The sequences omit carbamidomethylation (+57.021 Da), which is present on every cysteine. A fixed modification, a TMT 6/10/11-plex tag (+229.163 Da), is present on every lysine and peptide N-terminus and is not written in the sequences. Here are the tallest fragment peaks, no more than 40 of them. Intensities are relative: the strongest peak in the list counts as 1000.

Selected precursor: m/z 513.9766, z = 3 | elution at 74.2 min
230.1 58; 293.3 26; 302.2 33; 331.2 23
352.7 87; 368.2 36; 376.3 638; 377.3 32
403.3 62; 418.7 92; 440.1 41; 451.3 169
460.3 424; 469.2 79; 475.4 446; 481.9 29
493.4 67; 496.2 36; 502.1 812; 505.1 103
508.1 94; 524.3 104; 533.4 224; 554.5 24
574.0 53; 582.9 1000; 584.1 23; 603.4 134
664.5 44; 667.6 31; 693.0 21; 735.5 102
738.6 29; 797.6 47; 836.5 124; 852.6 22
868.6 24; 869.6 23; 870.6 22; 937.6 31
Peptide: GYTLATTQVK - 0.99
Elemental formula: C64[13C]8H120N14[15N]2O20; Monoisotopic mass: 1538.9074 Da; Precursor mass error: +0.4 ppm; Share of listed intensity explained: 69%; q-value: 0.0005; Taxon: Homo sapiens; Neutral mass: 1538.908 Da; Residues the ladder does not order: G1-L4
Assignments:
y3++	302.2
y4++	352.7
b5++	368.2
y1	376.3
y1 iso1	377.3
y5++	403.3
b6++	418.7
b7-H2O++	460.3
y2	475.4
prec-H2O+++	508.1
b8-H2O++	524.3
b3-H2O or b8++	533.4
b9-H2O++	574.0
b9++	582.9
y3	603.4
b4	664.5
b5	735.5
b6	836.5
b7	937.6

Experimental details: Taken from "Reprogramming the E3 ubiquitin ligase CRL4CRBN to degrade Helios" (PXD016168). Origin (species): Homo sapiens. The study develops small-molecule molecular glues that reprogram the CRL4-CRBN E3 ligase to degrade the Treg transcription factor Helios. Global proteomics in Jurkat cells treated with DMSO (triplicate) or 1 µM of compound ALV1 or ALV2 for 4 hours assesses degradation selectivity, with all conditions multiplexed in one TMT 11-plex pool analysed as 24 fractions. Recorded for this sample: run type: fraction series; strain: Jurkat; material: cells; health: T-cell acute lymphoblastic leukemia cell line; time: 4 hours; tmt channels: vehicle (DMSO) x3, ALV1 1 µM, ALV2 1 µM; fraction: 18. The sample was digested using trypsin. Setup: Orbitrap Fusion Lumos, CID. Fragment masses are of low resolution, good to about 0.5 m/z.